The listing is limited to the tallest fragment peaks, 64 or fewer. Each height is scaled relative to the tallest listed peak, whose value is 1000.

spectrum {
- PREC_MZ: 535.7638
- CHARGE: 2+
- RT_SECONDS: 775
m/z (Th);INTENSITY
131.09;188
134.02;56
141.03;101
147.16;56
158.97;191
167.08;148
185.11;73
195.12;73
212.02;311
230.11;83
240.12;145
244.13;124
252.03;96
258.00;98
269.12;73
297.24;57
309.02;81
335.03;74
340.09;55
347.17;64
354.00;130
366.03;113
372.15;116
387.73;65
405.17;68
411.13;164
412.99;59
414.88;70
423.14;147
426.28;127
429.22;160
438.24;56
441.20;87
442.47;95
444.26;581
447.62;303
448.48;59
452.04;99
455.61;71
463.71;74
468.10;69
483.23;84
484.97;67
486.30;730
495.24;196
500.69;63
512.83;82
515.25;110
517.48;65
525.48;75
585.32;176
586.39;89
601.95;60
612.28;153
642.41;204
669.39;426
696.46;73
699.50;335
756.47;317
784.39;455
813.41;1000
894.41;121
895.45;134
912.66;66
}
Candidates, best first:
1) [Carbamidomethyl]-EAGGGGVGGPGAK: 55%
2) E[Carbamidomethyl]AGGGGVGGPGAK: 20%
The peaks do not settle the modification site.
Interpreted peaks, assuming the first: 813.41 (y11), 486.30 (y6), 699.50 (y9), 756.47 (y10), 642.41 (y8 or b8), 158.97 (a1), 585.32 (b7 or y7), 411.13 (b5-H2O), 429.22 (b5 or y5), 240.12 (b2-H2O), 372.15 (b4 or y4), 258.00 (b2), 230.11 (a2), 468.10 (b6-H2O), 297.24 (b3-H2O), 147.16 (y1)

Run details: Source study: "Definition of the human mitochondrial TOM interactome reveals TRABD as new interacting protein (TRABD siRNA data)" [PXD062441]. The sample derives from Homo sapiens. Sample conditions: strain: HEK293 Flp-In T-REx; material: whole cell lysate; medium: SILAC DMEM high glucose with 10% dialyzed FBS; time: 72 h after siRNA transfection; silac mix: TRABD siRNA versus non-targeting siRNA. The digesting enzyme was trypsin. Instrument and fragmentation method: Orbitrap Ascend, HCD. Expect fragment mass errors of up to 0.5 m/z.